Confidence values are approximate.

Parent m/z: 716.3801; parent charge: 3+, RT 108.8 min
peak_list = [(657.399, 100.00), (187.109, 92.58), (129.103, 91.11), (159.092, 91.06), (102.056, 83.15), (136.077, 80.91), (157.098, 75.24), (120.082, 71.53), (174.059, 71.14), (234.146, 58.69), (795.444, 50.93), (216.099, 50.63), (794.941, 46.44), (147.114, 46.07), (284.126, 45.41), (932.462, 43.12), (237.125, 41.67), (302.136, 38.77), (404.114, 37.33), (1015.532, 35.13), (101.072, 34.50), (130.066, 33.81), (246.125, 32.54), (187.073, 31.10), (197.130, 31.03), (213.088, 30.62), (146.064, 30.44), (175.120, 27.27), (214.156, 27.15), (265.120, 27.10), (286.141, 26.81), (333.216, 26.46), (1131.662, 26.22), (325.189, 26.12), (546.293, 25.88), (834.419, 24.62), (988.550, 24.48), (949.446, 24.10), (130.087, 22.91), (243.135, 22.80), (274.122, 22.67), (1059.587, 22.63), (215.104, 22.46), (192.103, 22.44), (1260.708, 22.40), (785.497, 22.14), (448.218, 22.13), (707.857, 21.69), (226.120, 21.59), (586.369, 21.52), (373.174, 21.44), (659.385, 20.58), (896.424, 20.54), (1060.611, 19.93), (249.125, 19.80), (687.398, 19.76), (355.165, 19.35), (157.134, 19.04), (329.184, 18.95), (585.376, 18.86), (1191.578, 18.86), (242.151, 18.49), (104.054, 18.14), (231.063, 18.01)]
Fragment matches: y_1 147.114 | y_2 234.146 | y_3 333.216 | y_6 657.399 | y_7 785.497 | y_9 1060.611 | y_10 1131.662 | y_11 1260.708 | y_12 2+ 687.398 | y_14 2+ 794.941 | b_2 157.098 | b_3 286.141 | b_4 373.174 | y_1-NH3 130.087 | y_18-H2O 2+ 1015.532 | b_4-H2O 355.165 | a_2 129.103 | internal PQV 325.189 | internal SQL 329.184 | imm. Q 101.072 | imm. E 102.056 | imm. F 120.082 | imm. W 159.092 | y_14 2+ M+1 795.444
Matches:
1. VGESWSQLEAQFKPQVVSK (prob. 99%)
PTMs: none | Formula: C97H151N25O30 | Precursor error: +5.9 ppm | Explained intensity: 46% | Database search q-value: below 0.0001 | From protein: Phosphatidylinositol-binding protein (CAALFM_C604100WA, A0A1D8PQC2) | Neutral mass: 2146.118 Da

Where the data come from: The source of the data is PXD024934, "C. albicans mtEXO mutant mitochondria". Organism: Candida albicans. The sample: material: isolated mitochondria; extract: FASP trypsin digest. Protease used: trypsin. Instrument: LTQ Orbitrap Elite (fragmentation by HCD).